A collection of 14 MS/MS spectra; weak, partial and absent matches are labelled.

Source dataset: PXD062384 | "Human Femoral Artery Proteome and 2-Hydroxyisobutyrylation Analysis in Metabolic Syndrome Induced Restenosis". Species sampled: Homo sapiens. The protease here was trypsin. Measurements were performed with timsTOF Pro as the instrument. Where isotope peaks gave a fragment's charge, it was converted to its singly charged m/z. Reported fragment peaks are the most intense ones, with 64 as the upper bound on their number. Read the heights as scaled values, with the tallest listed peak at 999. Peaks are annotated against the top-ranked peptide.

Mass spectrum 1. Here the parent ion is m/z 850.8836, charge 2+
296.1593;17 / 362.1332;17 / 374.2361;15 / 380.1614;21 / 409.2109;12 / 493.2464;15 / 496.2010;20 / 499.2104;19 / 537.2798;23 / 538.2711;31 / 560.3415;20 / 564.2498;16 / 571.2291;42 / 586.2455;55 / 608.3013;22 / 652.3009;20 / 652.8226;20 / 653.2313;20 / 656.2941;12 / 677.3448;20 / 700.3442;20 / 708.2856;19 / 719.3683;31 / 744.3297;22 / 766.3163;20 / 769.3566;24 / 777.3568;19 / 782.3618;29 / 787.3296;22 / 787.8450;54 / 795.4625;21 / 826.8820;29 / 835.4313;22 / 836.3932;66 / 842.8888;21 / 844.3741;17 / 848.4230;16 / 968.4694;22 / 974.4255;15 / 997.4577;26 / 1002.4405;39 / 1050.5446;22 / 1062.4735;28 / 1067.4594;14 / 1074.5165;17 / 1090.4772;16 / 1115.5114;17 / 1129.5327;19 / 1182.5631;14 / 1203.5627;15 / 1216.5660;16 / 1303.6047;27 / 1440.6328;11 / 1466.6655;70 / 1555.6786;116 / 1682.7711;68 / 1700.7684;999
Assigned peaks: 499.2104 (y4), 586.2455 (y5 +S), 836.3932 (y7 +HL), 1129.5327 (y10 +GHV), 1216.5660 (y11 +S), 1303.6047 (y12 +S), 652.3009 (y12++), 1466.6655 (y13 +Y), 777.3568 (y14++ +S), 766.3163 (b7), 1002.4405 (b9 +VH), 1115.5114 (b10 +L), 1440.6328 (b13 +SSE(na)), 380.1614 (b3-H2O), 1700.7684 (parent)
Suggested sequence: FSYSSGHVHLSSENK with a sodium ion in place of a proton (+21.982 Da) (unlocalised) (prob. 90%)
From protein: Complement C5 (C5, P01031)

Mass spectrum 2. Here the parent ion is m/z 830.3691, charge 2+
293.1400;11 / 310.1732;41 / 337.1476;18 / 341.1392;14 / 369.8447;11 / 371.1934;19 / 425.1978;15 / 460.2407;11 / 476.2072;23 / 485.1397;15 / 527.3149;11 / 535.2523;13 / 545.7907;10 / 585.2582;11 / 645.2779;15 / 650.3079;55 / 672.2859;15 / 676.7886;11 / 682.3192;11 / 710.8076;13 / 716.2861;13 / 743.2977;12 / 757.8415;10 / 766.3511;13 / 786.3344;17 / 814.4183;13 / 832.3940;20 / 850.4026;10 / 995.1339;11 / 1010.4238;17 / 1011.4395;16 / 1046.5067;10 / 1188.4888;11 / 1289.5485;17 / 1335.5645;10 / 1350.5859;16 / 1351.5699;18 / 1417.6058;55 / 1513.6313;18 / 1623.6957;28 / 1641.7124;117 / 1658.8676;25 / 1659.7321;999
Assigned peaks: none made
Suggested sequence: no confident match

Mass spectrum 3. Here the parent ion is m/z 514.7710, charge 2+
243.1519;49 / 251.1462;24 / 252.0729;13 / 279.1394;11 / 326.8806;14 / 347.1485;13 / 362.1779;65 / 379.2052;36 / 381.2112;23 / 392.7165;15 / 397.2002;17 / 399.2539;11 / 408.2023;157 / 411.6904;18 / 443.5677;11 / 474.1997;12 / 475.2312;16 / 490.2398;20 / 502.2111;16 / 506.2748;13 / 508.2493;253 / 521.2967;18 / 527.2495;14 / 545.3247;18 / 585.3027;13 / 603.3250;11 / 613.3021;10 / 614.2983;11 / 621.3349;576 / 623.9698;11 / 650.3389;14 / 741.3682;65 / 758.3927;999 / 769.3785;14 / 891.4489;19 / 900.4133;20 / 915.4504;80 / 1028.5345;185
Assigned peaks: 379.2052 (y3 +FGR), 508.2493 (y4 +E), 621.3349 (y5 +L), 758.3927 (y6 +H), 408.2023 (b3 +(+26)-LMH), 521.2967 (b4 +L), 650.3389 (b5 +E), 362.1779 (y3-NH3), 490.2398 (y4-H2O), 603.3250 (y5-H2O), 741.3682 (y6-NH3), 243.1519 (a2), 1028.5345 (parent)
Suggested sequence: (+26)-LMHLEFGR (prob. 60%); anything else (prob. 40%)

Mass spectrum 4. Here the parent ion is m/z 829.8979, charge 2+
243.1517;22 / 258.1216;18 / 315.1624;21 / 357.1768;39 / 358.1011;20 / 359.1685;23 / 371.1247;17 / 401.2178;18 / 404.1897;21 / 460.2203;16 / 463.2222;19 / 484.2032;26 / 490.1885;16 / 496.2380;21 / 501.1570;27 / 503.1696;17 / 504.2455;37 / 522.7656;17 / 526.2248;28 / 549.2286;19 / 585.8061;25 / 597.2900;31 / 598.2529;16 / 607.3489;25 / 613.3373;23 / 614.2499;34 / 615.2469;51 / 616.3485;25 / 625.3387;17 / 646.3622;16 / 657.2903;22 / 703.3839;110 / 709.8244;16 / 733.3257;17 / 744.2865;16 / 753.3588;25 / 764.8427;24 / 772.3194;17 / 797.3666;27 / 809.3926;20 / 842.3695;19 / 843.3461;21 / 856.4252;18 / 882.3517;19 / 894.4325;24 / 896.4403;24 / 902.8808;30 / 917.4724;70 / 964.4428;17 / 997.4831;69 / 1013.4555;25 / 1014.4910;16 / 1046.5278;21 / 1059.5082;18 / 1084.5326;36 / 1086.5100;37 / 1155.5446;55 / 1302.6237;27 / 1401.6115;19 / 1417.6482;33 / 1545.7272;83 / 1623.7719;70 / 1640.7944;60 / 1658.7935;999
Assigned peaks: 484.2032 (y4), 597.2900 (y5 +L), 797.3666 (y7 +EA), 896.4403 (y8 +V), 997.4831 (y9 +T), 1084.5326 (y10 +S), 1155.5446 (y11 +A), 1302.6237 (y12 +F), 1417.6482 (y13 +D), 1545.7272 (y14 +Q), 357.1768 (b3 +LQD), 504.2455 (b4 +F), 764.8427 (y14-NH3++), 1658.7935 (parent)
Suggested sequence: LQDFASTVEALEEGK plus a sodium ion in place of a proton (+21.982 Da), site not determined (prob. 90%)
From protein: Myosin-11 (MYH11, P35749)

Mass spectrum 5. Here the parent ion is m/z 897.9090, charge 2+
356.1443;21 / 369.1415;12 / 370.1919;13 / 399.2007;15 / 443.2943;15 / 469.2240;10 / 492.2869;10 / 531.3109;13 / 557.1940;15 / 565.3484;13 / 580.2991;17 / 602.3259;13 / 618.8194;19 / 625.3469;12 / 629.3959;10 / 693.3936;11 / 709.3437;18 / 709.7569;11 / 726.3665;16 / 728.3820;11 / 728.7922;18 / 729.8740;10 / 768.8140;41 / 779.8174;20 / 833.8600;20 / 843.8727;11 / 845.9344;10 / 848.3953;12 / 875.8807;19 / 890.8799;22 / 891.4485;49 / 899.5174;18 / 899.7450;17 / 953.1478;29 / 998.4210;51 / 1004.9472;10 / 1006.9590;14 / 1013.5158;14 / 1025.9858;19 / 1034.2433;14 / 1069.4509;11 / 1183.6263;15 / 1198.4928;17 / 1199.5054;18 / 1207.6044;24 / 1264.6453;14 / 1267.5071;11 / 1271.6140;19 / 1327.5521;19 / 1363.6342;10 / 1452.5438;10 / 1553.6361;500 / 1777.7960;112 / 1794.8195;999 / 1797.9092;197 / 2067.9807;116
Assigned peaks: 709.3437 (y5), 998.4210 (y7 +EC(cam)), 1069.4509 (y8 +A), 1198.4928 (y9 +E), 1327.5521 (y10 +E), 728.7922 (y11++ +E), 1553.6361 (y12 +P), 833.8600 (y13++ +L), 726.3665 (b6), 399.2007 (b7++ +A), 768.8140 (y12-NH3++), 580.2991 (b5-NH3), 1794.8195 (parent), 356.1443 (int PEE), 1199.5054 (y9 iso1)
Suggested sequence: KLPEEEAEC(cam)YFHSR (prob. 99%)
Monoisotopic mass: 1793.8043 Da; Precursor error: -0.5 ppm; Matched intensity: 64%; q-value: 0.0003; From protein: Pyridoxine-5'-phosphate oxidase (PNPO, Q9NVS9); Order not shown by the fragments: E8-C9, Y10-R14

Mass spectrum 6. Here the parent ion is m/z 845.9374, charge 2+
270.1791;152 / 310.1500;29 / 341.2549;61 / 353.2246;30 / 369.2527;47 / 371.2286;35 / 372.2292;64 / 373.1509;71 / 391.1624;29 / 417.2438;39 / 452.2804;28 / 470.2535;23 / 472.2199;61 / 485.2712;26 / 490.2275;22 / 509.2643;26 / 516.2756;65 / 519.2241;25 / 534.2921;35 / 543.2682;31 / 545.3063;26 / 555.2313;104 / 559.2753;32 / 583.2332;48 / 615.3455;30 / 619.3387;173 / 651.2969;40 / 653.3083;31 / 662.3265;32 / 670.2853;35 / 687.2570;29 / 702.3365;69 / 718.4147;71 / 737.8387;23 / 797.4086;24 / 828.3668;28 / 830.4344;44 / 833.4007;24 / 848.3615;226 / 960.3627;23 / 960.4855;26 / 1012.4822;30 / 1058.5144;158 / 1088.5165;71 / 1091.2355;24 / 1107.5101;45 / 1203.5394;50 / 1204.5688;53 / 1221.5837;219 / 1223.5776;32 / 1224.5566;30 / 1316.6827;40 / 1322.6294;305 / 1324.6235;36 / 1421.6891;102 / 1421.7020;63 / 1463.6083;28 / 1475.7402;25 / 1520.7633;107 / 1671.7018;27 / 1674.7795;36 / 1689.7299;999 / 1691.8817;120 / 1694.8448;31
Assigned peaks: 417.2438 (y3 +EIR), 619.3387 (y5 +TT), 718.4147 (y6 +V), 1058.5144 (y9 +N(-nh3)NE), 1221.5837 (y10 +Y), 1322.6294 (y11 +T), 1421.6891 (y12 +V), 1520.7633 (y13 +V), 270.1791 (b3 +VAV), 369.2527 (b4 +V), 830.4344 (y7-NH3), 1204.5688 (y10-NH3), 653.3083 (y11-NH3++), 702.3365 (y12-H2O++), 452.2804 (b5-H2O), 615.3455 (b6-H2O), 341.2549 (a4), 371.2286 (int AVVT)
Suggested sequence: VAVVTYN(-nh3)NEVTTEIR (prob. 30%); VAVVTYNN(-nh3)EVTTEIR (prob. 30%); anything else (prob. 40%)

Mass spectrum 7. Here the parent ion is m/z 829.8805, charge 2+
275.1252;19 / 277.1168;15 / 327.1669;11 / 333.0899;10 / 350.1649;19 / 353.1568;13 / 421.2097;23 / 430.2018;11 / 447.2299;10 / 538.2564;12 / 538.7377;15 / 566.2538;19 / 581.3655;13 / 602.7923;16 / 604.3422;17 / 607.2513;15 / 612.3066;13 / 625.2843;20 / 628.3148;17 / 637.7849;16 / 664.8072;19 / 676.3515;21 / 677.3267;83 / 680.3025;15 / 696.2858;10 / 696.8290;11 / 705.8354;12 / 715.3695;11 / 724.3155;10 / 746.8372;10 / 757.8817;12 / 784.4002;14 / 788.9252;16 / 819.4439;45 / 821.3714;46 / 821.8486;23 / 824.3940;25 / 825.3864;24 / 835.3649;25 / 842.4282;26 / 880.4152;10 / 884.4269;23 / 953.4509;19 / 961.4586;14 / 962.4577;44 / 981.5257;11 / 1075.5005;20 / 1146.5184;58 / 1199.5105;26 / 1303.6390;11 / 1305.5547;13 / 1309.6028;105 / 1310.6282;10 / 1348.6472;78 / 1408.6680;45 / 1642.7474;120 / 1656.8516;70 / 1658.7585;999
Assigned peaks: 447.2299 (y5), 677.3267 (y7 +TE), 824.3940 (y8 +F), 961.4586 (y9 +H), 1075.5005 (y10 +N), 538.2564 (y10++), 1146.5184 (y11 +A), 1309.6028 (y12 +Y), 1408.6680 (y13 +V), 350.1649 (b3 +SYV), 835.3649 (b7), 430.2018 (y5-NH3), 566.2538 (b5-H2O), 680.3025 (b6-H2O), 821.3714 (parent-NH3++), 1658.7585 (parent)
Suggested sequence: SYVYANHFTEAGGSR (prob. 99%)
Monoisotopic mass: 1657.7485 Da; Precursor error: -1.2 ppm; Matched intensity: 62%; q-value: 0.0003; From protein: Collagen alpha-3(VI) chain (COL6A3, P12111); Termini: one end was not made by the enzyme; Order not shown by the fragments: S1-Y2, T9-E10, A11-R15

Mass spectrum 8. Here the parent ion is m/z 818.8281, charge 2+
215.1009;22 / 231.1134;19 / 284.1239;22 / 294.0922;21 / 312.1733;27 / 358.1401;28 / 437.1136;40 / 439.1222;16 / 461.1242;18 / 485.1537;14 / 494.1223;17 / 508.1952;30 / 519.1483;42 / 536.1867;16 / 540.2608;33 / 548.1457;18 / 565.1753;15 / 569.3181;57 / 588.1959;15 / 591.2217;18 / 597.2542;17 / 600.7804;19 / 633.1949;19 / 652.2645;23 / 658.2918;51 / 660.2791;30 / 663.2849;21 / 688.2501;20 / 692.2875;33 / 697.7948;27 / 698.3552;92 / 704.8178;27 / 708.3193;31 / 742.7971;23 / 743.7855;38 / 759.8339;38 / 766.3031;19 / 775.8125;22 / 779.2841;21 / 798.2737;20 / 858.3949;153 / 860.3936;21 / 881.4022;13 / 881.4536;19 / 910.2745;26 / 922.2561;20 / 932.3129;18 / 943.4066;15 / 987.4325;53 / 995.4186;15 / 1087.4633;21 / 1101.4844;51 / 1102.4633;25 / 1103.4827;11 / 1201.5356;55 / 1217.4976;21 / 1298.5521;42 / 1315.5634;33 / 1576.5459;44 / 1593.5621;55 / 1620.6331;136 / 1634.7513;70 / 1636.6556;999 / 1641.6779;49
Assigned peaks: 312.1733 (y2 +HR), 569.3181 (y5 +TGV), 698.3552 (y6 +E), 858.3949 (y7 +C(cam)), 987.4325 (y8 +E), 1101.4844 (y9 +N), 600.7804 (y10++ +V), 1315.5634 (y11 +D), 658.2918 (y11++), 437.1136 (b3 +C(cys)VD), 536.1867 (b4 +V), 779.2841 (b6 +NE), 1298.5521 (y11-NH3), 633.1949 (b5-NH3), 922.2561 (b7-NH3), 294.0922 (a2), 508.1952 (a4), 1636.6556 (parent)
Suggested sequence: C(cys)VDVNEC(cam)ETGVHR (prob. 85%); anything else (prob. 15%)
Monoisotopic mass: 1635.6440 Da; Precursor error: -1.4 ppm; Matched intensity: 57%; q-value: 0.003; From protein: Fibulin-2 (FBLN2, P98095); Order not shown by the fragments: C1-V2, T9-V11, H12-R13

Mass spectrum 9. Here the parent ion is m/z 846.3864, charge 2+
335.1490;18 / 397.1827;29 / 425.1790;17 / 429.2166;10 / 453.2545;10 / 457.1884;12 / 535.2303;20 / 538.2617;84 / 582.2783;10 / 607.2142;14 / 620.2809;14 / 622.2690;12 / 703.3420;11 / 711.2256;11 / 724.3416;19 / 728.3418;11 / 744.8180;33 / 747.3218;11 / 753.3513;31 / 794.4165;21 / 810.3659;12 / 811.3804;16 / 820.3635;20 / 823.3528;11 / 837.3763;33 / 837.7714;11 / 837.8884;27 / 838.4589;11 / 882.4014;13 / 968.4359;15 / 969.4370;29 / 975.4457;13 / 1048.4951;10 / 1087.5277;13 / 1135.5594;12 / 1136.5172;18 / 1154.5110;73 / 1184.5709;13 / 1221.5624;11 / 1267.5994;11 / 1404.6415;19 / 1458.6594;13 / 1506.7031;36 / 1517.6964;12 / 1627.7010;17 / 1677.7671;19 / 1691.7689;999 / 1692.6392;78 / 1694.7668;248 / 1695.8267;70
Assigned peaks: 968.4359 (y9), 1154.5110 (y10 +W), 1267.5994 (y11 +L), 1404.6415 (y12 +H), 753.3513 (y13++ +T), 425.1790 (b4), 538.2617 (b5 +L), 724.3416 (b6 +W), 811.3804 (b7 +S), 1135.5594 (b10 +PQV), 744.8180 (b13++ +SED(na)), 1136.5172 (y10-H2O), 397.1827 (b7-H2O++), 837.3763 (parent-H2O++), 837.8884 (parent-NH3++), 1691.7689 (parent)
Suggested sequence: GETHLWSPQVSEDGK with a sodium ion in place of a proton (+21.982 Da) (unlocalised) (prob. 90%)
From protein: PDZ and LIM domain protein 3 (PDLIM3, Q53GG5)

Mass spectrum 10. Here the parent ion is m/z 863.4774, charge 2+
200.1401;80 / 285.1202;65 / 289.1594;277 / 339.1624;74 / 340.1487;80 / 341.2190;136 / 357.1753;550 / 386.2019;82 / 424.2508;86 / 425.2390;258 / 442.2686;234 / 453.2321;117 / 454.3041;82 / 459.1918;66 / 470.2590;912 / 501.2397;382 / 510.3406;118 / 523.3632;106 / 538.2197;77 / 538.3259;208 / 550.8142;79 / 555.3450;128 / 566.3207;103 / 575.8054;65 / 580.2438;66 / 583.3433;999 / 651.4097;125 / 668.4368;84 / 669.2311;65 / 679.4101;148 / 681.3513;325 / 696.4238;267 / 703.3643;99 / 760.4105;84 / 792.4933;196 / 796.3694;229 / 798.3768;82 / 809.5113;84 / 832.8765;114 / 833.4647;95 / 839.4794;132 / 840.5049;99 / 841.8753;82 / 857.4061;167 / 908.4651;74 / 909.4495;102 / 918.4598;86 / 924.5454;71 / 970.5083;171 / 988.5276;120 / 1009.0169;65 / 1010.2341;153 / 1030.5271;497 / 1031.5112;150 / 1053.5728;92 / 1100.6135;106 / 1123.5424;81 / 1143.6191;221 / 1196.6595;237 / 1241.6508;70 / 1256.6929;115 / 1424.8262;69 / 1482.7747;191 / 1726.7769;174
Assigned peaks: 1030.5271 (y9), 1143.6191 (y10 +I), 1256.6929 (y11 +I), 341.2190 (b3 +QLV), 470.2590 (b4 +E), 583.3433 (b5 +I), 696.4238 (b6 +I), 809.5113 (b7 +L), 798.3768 (y7-H2O), 453.2321 (b4-NH3), 566.3207 (b5-NH3), 679.4101 (b6-NH3), 792.4933 (b7-NH3), 442.2686 (a4), 668.4368 (a6), 357.1753 (int QDL)
Suggested sequence: QLVEIILTAC(cam)PQDLI (prob. 65%); anything else (prob. 35%)

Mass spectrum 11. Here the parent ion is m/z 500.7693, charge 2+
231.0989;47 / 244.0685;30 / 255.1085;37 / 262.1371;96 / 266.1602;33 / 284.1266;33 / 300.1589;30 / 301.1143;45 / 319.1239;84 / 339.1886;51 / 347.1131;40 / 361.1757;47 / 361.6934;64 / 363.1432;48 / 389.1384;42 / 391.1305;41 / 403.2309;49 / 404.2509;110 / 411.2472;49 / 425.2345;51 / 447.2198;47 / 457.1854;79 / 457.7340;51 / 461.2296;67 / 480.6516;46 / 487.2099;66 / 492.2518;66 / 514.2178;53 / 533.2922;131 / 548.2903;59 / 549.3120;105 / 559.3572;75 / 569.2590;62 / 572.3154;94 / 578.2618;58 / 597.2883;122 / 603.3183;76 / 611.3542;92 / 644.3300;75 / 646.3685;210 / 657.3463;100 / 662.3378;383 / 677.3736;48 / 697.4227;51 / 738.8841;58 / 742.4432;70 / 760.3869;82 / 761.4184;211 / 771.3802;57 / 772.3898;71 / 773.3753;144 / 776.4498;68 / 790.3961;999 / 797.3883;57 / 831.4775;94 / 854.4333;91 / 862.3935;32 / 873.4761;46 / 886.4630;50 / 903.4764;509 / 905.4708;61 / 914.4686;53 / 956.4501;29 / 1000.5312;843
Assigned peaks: 404.2509 (y4), 533.2922 (y5 +E), 662.3378 (y6 +E), 790.3961 (y7 +Q), 903.4764 (y8 +L), 597.2883 (b5), 854.4333 (b8 +LSG), 644.3300 (y6-H2O), 772.3898 (y7-H2O), 773.3753 (y7-NH3), 886.4630 (y8-NH3), 492.2518 (parent-NH3++), 1000.5312 (parent)
Suggested sequence: PLQEELSGK (prob. 99%)
Monoisotopic mass: 999.5237 Da; Precursor error: +0.4 ppm; Matched intensity: 52%; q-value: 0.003; From protein: FYVE and coiled-coil domain-containing protein 1 (FYCO1, Q9BQS8); Termini: one end was not made by the enzyme; Order not shown by the fragments: L6-G8

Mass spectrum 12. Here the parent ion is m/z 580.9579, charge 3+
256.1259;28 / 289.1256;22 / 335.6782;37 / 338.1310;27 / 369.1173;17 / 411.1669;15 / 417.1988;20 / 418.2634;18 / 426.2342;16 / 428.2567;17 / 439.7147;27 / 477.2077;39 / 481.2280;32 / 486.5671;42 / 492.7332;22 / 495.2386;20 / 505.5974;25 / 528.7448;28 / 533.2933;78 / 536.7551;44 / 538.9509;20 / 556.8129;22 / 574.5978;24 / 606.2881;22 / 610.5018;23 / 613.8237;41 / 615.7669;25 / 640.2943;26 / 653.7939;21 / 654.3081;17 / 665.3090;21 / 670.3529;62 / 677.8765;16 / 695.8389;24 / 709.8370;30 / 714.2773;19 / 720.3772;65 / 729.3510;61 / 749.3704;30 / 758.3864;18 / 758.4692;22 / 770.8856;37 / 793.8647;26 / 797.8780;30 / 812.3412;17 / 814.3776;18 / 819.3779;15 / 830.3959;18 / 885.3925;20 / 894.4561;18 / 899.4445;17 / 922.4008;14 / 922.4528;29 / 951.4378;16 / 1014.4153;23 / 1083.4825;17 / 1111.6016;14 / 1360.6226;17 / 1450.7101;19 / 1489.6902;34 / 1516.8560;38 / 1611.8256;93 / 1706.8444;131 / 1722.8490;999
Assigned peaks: 418.2634 (y4), 533.2933 (y5 +D), 670.3529 (y6 +H), 335.6782 (y6++), 1111.6016 (y10), 613.8237 (y11++ +D), 677.8765 (y12++ +K), 1611.8256 (y14 +PC(cam)), 797.8780 (b14++), 894.4561 (y8-NH3), 749.3704 (y13-NH3++), 369.1173 (b3-H2O), 714.2773 (b6-NH3), 653.7939 (b11-NH3++), 709.8370 (b12-H2O++)
Suggested sequence: EPC(cam)KDTVQIHDITGK (prob. 99%)
Monoisotopic mass: 1739.8512 Da; Precursor error: +0.4 ppm; Matched intensity: 18%; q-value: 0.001; From protein: Fibrinogen gamma chain (FGG, P02679); Termini: one end was not made by the enzyme; Order not shown by the fragments: P2-C3, T6-I9, I12-G14

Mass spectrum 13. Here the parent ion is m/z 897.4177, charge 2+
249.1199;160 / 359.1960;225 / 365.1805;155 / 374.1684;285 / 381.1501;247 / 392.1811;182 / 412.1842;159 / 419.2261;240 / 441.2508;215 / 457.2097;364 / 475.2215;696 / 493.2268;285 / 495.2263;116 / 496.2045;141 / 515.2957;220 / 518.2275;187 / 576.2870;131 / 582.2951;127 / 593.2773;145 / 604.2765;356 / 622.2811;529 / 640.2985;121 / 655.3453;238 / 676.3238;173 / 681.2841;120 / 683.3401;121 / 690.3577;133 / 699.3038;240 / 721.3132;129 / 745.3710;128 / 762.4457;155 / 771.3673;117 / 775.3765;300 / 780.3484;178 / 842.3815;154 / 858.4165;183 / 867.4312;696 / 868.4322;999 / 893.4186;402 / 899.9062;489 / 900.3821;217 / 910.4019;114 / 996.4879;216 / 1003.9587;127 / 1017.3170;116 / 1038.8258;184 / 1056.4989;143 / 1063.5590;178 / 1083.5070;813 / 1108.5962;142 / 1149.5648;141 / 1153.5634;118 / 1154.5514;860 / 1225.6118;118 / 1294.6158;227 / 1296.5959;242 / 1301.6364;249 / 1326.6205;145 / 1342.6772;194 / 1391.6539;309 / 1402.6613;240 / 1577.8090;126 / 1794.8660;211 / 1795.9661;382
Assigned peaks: 441.2508 (y3 +FFK), 655.3453 (y5 +DV), 867.4312 (y7 +PN(deam)), 1083.5070 (y9 +SE), 1154.5514 (y10 +A), 1402.6613 (y12 +TF), 392.1811 (b3 +EVY), 493.2268 (b4 +T), 640.2985 (b5 +F), 374.1684 (b3-H2O), 475.2215 (b4-H2O), 622.2811 (b5-H2O), 780.3484 (b7-H2O)
Suggested sequence: EVYTFASEPN(deam)DVFFK (prob. 98%)
Monoisotopic mass: 1792.8196 Da; Precursor error: +0.7 ppm; Matched intensity: 33%; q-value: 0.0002; From protein: Collagen alpha-3(VI) chain (COL6A3, P12111); Order not shown by the fragments: E1-Y3, S7-E8, P9-N10, D11-V12, F13-K15

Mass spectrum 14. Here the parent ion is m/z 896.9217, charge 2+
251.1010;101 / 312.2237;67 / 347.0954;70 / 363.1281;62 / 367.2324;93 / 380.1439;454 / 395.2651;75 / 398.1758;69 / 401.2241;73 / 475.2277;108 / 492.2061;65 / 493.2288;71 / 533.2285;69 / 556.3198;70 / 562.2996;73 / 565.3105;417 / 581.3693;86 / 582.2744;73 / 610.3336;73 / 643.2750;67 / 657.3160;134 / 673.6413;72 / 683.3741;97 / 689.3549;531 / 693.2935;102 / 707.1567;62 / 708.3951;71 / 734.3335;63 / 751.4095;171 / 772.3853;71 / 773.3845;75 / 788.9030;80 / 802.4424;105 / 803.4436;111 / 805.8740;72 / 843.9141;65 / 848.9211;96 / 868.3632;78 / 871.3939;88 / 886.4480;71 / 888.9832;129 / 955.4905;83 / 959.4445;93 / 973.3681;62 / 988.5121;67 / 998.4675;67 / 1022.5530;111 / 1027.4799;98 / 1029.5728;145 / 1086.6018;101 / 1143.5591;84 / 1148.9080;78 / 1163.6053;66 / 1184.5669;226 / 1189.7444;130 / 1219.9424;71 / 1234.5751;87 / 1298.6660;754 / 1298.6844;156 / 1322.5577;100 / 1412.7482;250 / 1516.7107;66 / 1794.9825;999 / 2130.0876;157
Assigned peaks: 565.3105 (y4), 751.4095 (y6 +SV), 955.4905 (y8 +GF), 1184.5669 (y10 +NN(deam)), 1516.7107 (y13 +GFQ)
Suggested sequence: EFGFQNN(deam)GFSVYINR (prob. 55%); EFGFQN(deam)NGFSVYINR (prob. 15%); anything else (prob. 30%)